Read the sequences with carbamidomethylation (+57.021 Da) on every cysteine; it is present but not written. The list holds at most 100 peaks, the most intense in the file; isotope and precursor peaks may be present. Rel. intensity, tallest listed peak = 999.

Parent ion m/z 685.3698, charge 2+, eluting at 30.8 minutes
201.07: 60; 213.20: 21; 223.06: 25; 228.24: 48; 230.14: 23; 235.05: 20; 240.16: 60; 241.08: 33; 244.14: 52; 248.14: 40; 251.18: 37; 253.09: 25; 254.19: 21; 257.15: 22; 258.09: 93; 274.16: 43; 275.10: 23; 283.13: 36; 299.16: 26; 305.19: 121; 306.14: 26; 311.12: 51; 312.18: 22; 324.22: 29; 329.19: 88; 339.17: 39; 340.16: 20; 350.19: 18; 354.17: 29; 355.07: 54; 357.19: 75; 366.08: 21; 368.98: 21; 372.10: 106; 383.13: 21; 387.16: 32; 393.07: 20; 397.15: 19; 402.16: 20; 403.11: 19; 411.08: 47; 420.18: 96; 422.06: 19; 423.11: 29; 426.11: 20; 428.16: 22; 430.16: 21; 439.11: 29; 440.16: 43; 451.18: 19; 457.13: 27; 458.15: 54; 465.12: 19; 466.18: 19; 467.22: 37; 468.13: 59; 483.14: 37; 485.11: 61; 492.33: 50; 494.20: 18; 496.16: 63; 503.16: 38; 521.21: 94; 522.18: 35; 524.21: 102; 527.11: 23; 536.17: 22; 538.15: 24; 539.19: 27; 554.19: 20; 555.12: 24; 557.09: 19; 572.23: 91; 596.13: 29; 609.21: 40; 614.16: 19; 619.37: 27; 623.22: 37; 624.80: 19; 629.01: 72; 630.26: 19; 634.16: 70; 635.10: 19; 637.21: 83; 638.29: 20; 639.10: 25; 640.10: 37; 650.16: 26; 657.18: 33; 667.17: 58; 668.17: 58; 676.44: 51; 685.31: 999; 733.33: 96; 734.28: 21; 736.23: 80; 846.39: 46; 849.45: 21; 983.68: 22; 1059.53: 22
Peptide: LSADHLVITN[Deamidated]GTK
Assignment confidence: 95%
Other candidates: none
Modifications: deamidation on N10
Chemical formula: C59H100N16O21
Calculated mass: 1368.7249 Da
Precursor error: +0.1 ppm
Bonds covered: 10 of 12
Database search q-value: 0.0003
Residues the ladder does not order: A3-D4, T12-K13
Fragment assignments:
- 201.07: b(2)
- 230.14: y(2)-H2O
- 244.14: a(3)
- 248.14: y(2)
- 305.19: y(3)
- 387.16: b(4)
- 402.16: y(4)-H2O
- 420.18: y(4)
- 492.33: y(9)²⁺
- 521.21: y(5)
- 522.18: y(5) M+1
- 524.21: b(5)
- 619.37: b(6)-H2O
- 629.01: y(12)²⁺
- 634.16: y(6)
- 635.10: y(6) M+1
- 637.21: b(6)
- 638.29: b(6) M+1
- 676.44: parent-H2O²⁺
- 733.33: y(7)
- 734.28: y(7) M+1
- 846.39: y(8)
- 849.45: b(8)

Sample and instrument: The sample derives from Bacillus subtilis subsp. subtilis NCIB 3610 = ATCC 6051 = DSM 10. Sample details: strain: NCIB 3610; material: pellicle biofilm cells; time: 28 h. Enzyme used for proteolysis: trypsin. Acquired with HCD fragmentation. Fragment tolerance: 0.5 m/z.